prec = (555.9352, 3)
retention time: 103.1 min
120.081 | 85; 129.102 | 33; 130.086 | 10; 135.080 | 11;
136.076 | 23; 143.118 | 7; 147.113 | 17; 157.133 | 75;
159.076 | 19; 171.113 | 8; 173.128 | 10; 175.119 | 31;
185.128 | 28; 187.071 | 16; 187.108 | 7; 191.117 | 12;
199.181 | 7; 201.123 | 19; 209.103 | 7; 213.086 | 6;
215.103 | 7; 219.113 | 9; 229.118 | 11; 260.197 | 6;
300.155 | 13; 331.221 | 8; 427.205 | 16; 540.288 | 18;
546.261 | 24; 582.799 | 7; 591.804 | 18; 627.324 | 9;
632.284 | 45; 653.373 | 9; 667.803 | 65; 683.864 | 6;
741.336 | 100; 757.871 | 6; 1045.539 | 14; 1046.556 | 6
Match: ALFAGDIEEMEERR - fairly confident, 90%
Calculated monoisotopic mass: 1664.7828 Da
Precursor mass error: +0.6 ppm
Matched intensity: 62%
Protein's organism: Homo sapiens
Neutral mass: 1664.784 Da
Stretches of unproven order: A1-L2, G5-D6, I7-E12
Labelled peaks: 175.119 [y1] | 331.221 [y2] | 546.261 [y8++] | 632.284 [y10++] | 667.803 [y11++] | 741.336 [y12++] | 185.128 [b2] | 157.133 [a2] | 191.117 [FA-CO internal] | 201.123 [DI-CO internal] | 219.113 [FA internal] | 229.118 [DI internal] | 120.081 [F immonium]
Probable co-eluting peptide: DALLAHGTSFLLHDR, charge 3, m/z 555.96; its peaks: 187.071 [b2] | 300.155 [b3] | 427.205 [y3] | 540.288 [y4] | 653.373 [y5] | 1045.539 [y9]

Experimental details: The study covers Homo sapiens and Mus musculus. Proteins were proteolysed with trypsin. Note that the instrument was Q Exactive.